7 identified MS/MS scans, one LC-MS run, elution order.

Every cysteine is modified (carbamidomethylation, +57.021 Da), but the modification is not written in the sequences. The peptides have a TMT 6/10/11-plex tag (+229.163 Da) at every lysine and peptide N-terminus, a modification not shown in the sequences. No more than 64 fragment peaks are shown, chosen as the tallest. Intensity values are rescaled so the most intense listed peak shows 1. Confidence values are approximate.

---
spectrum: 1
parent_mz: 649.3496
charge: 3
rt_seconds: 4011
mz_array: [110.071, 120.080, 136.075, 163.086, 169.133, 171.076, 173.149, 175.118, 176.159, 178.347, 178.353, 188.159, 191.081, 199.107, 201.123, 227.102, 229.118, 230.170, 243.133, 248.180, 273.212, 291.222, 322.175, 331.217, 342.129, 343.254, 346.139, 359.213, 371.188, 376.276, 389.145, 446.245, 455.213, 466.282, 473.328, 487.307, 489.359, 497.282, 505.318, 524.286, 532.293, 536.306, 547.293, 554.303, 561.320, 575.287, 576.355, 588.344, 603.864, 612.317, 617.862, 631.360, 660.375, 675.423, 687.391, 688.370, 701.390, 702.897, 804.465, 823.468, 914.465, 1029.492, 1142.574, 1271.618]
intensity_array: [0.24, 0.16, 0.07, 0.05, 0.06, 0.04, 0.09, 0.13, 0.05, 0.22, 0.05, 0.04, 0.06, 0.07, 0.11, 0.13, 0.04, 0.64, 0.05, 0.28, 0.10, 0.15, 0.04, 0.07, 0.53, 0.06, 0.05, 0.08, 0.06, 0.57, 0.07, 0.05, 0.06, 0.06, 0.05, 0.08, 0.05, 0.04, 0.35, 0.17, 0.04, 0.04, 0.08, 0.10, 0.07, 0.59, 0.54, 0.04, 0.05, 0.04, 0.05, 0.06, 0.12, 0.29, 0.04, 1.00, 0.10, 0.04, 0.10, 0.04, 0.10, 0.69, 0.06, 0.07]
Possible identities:
1. ESELPEDLEVAEK (confident, 99%)
PTMs: only the fixed ones
Calculated mass: 1945.0297 Da
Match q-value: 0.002
Source protein: E3 ubiquitin-protein ligase UBR2 (Ubr2, Q6WKZ8)
Residues: 211-223
Peak assignments: y1+ at 376.276; y2+ at 505.318; y3+ at 576.355; y4+ at 675.423; y5+ at 804.465; b1+ at 359.213; b2+ at 446.245; b3+ at 575.287; b4+ at 688.370; b6+ at 914.465; b7+ at 1029.492; b8+ at 1142.574; b9+ at 1271.618; y2-H2O+ at 487.307; a1+ at 331.217; a3+ at 547.293; a4+ at 660.375; PE-CO internal at 199.107; DL-CO internal at 201.123; PE internal at 227.102; DL internal at 229.118; EL internal at 243.133; PED internal at 342.129; LPED internal at 455.213; whole tag at 230.170

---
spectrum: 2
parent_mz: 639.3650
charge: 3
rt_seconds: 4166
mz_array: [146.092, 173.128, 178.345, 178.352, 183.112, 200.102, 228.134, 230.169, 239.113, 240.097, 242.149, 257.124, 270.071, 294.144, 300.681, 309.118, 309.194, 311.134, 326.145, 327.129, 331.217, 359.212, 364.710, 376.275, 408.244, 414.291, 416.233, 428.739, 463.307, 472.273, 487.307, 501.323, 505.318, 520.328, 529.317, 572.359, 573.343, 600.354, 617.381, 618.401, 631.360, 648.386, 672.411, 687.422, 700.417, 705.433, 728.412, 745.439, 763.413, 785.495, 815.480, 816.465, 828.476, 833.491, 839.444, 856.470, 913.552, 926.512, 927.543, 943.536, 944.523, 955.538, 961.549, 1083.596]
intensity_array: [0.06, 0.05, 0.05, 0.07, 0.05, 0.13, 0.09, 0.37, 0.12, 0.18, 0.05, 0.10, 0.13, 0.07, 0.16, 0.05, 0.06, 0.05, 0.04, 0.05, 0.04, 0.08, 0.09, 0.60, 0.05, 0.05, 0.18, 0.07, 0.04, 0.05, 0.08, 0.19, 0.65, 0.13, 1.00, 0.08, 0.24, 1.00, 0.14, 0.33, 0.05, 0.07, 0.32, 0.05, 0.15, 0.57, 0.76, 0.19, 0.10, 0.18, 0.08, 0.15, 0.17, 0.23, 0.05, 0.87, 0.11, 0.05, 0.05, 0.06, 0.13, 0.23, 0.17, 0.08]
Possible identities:
1. EGLAQQVQQSLEK (confident, 99%)
PTMs: only the fixed ones
Calculated mass: 1915.0780 Da
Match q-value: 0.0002
Peak assignments: y1+ at 376.275; y2+ at 505.318; y3+ at 618.401; y4+ at 705.433; y5+ at 833.491; y6+ at 961.549; b1+ at 359.212; b2+ at 416.233; b3+ at 529.317; b4+ at 600.354; b5+ at 728.412; b6+ at 856.470; b7+ at 955.538; b8+ at 1083.596; y2-H2O+ at 487.307; y4-H2O+ at 687.422; y5-H2O+ at 815.480; y5-NH3+ at 816.465; y5-H2O++ at 408.244; y6-H2O+ at 943.536; y6-NH3+ at 944.523; y6-H2O++ at 472.273; b6-NH3+ at 839.444; a1+ at 331.217; a3+ at 501.323; a4+ at 572.359; a5+ at 700.417; a6+ at 828.476; a7+ at 927.543; AQ internal at 200.102; QV internal at 228.134; GLA internal at 242.149; QQ internal at 257.124; whole tag at 230.169

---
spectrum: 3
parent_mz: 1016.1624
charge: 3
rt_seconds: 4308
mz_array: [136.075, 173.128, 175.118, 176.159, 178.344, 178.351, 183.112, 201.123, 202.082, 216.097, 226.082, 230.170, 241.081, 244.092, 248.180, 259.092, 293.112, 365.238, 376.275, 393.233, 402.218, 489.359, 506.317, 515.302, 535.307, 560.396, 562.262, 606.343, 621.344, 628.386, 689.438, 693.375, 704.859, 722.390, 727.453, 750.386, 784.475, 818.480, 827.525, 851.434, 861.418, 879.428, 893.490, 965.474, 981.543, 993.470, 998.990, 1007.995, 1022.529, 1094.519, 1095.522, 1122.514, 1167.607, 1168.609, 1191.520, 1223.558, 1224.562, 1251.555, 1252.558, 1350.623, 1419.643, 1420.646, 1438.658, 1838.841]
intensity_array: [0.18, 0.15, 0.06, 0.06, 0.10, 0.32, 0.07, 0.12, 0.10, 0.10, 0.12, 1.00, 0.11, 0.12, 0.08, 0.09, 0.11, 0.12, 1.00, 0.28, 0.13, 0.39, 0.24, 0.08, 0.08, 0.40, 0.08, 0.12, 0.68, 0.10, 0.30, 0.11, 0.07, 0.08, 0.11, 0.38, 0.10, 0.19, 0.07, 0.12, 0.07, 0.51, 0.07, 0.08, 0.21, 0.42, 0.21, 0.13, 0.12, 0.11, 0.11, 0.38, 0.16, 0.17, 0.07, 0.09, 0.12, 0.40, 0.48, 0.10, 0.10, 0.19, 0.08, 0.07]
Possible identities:
1. YLDEENEEVSINSQGEYEEALK (confident, 99%)
PTMs: only the fixed ones
Calculated mass: 3045.4708 Da
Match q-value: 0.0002
Source protein: Next to BRCA1 gene 1 protein (NBR1, Q14596)
Residues: 48-69
Peak assignments: y1+ at 376.275; y2+ at 489.359; y3+ at 560.396; y4+ at 689.438; y5+ at 818.480; y6+ at 981.543; y8+ at 1167.607; b1+ at 393.233; b2+ at 506.317; b3+ at 621.344; b4+ at 750.386; b5+ at 879.428; b6+ at 993.470; b7+ at 1122.514; b8+ at 1251.555; b9+ at 1350.623; b5-H2O+ at 861.418; b10-H2O+ at 1419.643; a1+ at 365.238; a4+ at 722.390; a5+ at 851.434; a6+ at 965.474; a7+ at 1094.519; a8+ at 1223.558; SI-CO internal at 173.128; SI-H2O internal at 183.112; SI internal at 201.123; NS internal at 202.082; SQ internal at 216.097; EN-H2O internal at 226.082; EE-H2O internal at 241.081; EN internal at 244.092; EE internal at 259.092; EY internal at 293.112; Imm-Y at 136.075; whole tag at 230.170; a7+ M+1 at 1095.522; y8+ M+1 at 1168.609; a8+ M+1 at 1224.562; b8+ M+1 at 1252.558

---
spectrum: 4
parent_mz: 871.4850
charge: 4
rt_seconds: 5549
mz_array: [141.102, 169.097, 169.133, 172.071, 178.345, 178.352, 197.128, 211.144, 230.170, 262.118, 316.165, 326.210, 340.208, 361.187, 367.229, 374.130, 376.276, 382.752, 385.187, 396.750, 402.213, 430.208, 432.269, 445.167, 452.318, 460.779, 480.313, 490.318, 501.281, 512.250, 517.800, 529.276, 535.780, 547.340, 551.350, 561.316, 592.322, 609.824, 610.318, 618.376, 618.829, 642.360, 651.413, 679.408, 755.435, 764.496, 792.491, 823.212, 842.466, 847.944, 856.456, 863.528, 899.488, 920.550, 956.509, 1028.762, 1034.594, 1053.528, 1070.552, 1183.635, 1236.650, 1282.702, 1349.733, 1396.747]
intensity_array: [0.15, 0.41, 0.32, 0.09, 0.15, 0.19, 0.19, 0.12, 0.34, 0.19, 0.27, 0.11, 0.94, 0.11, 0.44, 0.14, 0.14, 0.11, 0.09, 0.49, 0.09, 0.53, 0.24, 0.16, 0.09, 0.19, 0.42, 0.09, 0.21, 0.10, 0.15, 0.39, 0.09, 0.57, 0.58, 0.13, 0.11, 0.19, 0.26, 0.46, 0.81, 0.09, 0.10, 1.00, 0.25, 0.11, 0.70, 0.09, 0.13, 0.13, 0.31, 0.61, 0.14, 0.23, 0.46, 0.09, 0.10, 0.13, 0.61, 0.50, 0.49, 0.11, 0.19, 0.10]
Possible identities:
1. HIAQLAGNSDLILPVPAFNVINGGSHAGNK (confident, 99%)
PTMs: only the fixed ones
Calculated mass: 3481.9200 Da
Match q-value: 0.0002
Peak assignments: y1+ at 376.276; y2+ at 490.318; y3+ at 547.340; y4+ at 618.376; y5+ at 755.435; y6+ at 842.466; y7+ at 899.488; y8+ at 956.509; y9+ at 1070.552; y9++ at 535.780; y10+ at 1183.635; y10++ at 592.322; y11+ at 1282.702; y12+ at 1396.747; y15++ at 856.456; b1+ at 367.229; b2+ at 480.313; b3+ at 551.350; b4+ at 679.408; b4++ at 340.208; b5+ at 792.491; b5++ at 396.750; b6+ at 863.528; b6++ at 432.269; b7+ at 920.550; b7++ at 460.779; b8+ at 1034.594; b8++ at 517.800; b9++ at 561.316; b10+ at 1236.650; b10++ at 618.829; b11+ at 1349.733; y9-NH3+ at 1053.528; y15-NH3++ at 847.944; b10-H2O++ at 609.824; b10-NH3++ at 610.318; a2+ at 452.318; a4+ at 651.413; a5+ at 764.496; PA-CO internal at 141.102; PA internal at 169.097; PV-CO internal at 169.133; GN internal at 172.071; PV internal at 197.128; LP internal at 211.144; FN internal at 262.118; PAF internal at 316.165; FNV internal at 361.187; GNSD internal at 374.130; PAFN internal at 430.208; PAFNV internal at 529.276; PAFNVI internal at 642.360; whole tag at 230.170

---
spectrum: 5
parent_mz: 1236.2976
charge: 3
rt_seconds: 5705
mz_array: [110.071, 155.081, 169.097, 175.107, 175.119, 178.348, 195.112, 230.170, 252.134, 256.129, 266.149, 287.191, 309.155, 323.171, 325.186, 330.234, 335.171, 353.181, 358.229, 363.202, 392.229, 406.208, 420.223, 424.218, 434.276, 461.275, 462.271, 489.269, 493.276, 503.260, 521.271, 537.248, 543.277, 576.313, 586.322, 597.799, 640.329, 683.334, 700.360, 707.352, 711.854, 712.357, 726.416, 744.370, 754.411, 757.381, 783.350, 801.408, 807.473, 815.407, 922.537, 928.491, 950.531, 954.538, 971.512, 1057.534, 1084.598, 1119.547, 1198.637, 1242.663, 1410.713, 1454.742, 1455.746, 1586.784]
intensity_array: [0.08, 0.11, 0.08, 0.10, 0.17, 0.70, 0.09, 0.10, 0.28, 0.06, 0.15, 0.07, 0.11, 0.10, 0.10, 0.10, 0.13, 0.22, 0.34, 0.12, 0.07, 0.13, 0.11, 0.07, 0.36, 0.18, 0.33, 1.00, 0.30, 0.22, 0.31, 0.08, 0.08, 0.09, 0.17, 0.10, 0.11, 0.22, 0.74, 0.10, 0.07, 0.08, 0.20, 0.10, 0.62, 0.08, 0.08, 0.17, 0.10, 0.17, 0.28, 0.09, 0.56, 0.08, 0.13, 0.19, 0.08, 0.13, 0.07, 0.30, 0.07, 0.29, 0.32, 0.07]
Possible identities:
1. GAMPPAPVPPGTPAPPGPATMMPDGTLGLTPPTTER (probable, 90%)
PTMs: only the fixed ones
Calculated mass: 3705.8772 Da
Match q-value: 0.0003
Source protein: Non-POU domain-containing octamer-binding protein (Nono, Q99K48)
Residues: 401-436
Peak assignments: y1+ at 175.119; y6+ at 700.360; y7+ at 801.408; y9+ at 971.512; y10+ at 1084.598; y12+ at 1242.663; y14+ at 1454.742; b1+ at 287.191; b2+ at 358.229; b3+ at 489.269; b4+ at 586.322; b6+ at 754.411; b8+ at 950.531; y6-NH3+ at 683.334; a2+ at 330.234; a3+ at 461.275; a6+ at 726.416; a8+ at 922.537; PG internal at 155.081; PA internal at 169.097; PP internal at 195.112; PPG internal at 252.134; PGT internal at 256.129; PPA internal at 266.149; APPG internal at 323.171; PPGT internal at 353.181; PPAP internal at 363.202; PAPPG internal at 420.223; PGTPA internal at 424.218; PPAPV internal at 462.271; PPGTPA internal at 521.271; whole tag at 230.170; y14+ M+1 at 1455.746

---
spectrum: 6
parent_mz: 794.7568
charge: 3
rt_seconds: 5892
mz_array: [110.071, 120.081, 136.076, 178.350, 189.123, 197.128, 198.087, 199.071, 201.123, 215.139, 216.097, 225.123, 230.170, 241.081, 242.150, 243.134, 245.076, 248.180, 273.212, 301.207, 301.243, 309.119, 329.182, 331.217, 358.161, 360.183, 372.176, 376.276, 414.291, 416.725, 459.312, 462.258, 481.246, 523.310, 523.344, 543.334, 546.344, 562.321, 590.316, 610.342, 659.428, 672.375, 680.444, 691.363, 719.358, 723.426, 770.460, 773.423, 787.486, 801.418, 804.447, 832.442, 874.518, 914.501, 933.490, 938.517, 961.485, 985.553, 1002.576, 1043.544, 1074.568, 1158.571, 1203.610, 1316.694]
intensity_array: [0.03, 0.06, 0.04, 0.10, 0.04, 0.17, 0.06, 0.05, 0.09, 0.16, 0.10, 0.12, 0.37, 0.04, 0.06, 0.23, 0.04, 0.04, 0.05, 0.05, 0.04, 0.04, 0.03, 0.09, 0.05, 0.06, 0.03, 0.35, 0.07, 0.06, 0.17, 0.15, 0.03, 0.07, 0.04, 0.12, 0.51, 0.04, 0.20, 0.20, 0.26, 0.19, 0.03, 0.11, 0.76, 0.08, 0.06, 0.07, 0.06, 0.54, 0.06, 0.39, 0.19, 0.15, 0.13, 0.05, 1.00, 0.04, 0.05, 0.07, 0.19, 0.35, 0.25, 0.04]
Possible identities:
1. TMQELEIELQSQLSM[+15.9949]K (confident, 99%)
PTMs: oxidation on M15
Calculated mass: 2381.2588 Da
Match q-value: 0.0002
Source protein: Keratin, type I cytoskeletal 15 (KRT15, P19012)
Residues: 328-343
Peak assignments: y1+ at 376.276; y2+ at 523.310; y3+ at 610.342; y4+ at 723.426; y6+ at 938.517; b1+ at 331.217; b2+ at 462.258; b3+ at 590.316; b4+ at 719.358; b5+ at 832.442; b6+ at 961.485; b7+ at 1074.568; b8+ at 1203.610; b9+ at 1316.694; y2-CH4SO+ at 459.312; y3-CH4SO+ at 546.344; y4-CH4SO+ at 659.428; y5-CH4SO+ at 787.486; y6-CH4SO+ at 874.518; y7-CH4SO+ at 1002.576; a3+ at 562.321; a4+ at 691.363; a5+ at 804.447; a6+ at 933.490; precursor-CH4SO+++ at 773.423; QS-H2O internal at 198.087; LS internal at 201.123; EL-CO internal at 215.139; QS internal at 216.097; EL-H2O internal at 225.123; LQ internal at 242.150; EL internal at 243.134; LQS internal at 329.182; ELE internal at 372.176; whole tag at 230.170

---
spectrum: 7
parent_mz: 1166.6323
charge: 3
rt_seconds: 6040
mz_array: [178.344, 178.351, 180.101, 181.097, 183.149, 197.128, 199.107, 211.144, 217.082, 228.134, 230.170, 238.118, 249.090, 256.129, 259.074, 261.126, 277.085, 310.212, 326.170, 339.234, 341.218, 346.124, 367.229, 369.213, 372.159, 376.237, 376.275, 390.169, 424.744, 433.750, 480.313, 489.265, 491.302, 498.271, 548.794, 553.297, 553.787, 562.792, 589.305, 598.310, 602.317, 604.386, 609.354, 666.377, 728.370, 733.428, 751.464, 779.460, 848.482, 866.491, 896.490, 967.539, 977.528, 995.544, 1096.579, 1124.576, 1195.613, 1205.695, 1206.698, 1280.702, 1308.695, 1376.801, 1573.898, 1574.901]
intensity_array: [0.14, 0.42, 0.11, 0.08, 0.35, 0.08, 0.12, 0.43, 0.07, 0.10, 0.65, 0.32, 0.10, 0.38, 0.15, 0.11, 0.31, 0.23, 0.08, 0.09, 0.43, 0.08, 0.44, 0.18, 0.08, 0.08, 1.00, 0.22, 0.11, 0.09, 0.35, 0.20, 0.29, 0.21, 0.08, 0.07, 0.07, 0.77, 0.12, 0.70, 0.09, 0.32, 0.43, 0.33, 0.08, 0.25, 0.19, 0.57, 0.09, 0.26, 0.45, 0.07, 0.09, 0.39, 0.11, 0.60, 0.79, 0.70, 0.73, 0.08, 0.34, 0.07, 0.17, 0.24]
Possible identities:
1. HLEGLSEEAIM[+15.9949]ELNLPTGIPIVYELDK (confident, 99%)
PTMs: oxidation on M11
Calculated mass: 3496.8781 Da
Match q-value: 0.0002
Peak assignments: y1+ at 376.275; y2+ at 491.302; y3+ at 604.386; y4+ at 733.428; y5+ at 896.490; y8+ at 1205.695; y12+ at 1573.898; b1+ at 367.229; b2+ at 480.313; b3+ at 609.354; b4+ at 666.377; b5+ at 779.460; b6+ at 866.491; b6++ at 433.750; b7++ at 498.271; b8+ at 1124.576; b8++ at 562.792; b9+ at 1195.613; b9++ at 598.310; b10+ at 1308.695; b11++ at 728.370; b6-H2O+ at 848.482; b6-H2O++ at 424.744; b7-H2O+ at 977.528; b7-H2O++ at 489.265; b8-H2O++ at 553.787; b9-H2O++ at 589.305; a1+ at 339.234; a5+ at 751.464; a8+ at 1096.579; a10+ at 1280.702; PT-H2O internal at 181.097; LP-CO internal at 183.149; PT internal at 199.107; LP internal at 211.144; SE internal at 217.082; LN internal at 228.134; PTG-H2O internal at 238.118; M[+15.9949]E-CO internal at 249.090; PTG internal at 256.129; M[+15.9949]E-H2O internal at 259.074; IM[+15.9949] internal at 261.126; M[+15.9949]E internal at 277.085; PIV internal at 310.212; LNL internal at 341.218; SEE internal at 346.124; LPTG internal at 369.213; IM[+15.9949]E-H2O internal at 372.159; IM[+15.9949]E internal at 390.169; PIVYE internal at 602.317; whole tag at 230.170; y8+ M+1 at 1206.698; y12+ M+1 at 1574.901

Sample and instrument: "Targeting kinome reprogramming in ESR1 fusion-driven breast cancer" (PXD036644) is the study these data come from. Organisms in this study: Homo sapiens and Mus musculus. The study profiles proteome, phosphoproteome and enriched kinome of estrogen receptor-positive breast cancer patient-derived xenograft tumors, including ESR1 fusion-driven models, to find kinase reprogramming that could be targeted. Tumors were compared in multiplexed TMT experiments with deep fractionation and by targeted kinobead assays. The sample: material: patient-derived xenograft tumor; clinical group: ER-positive breast cancer; fraction: 04. Digestion was done with trypsin. Acquired on LTQ Orbitrap with HCD.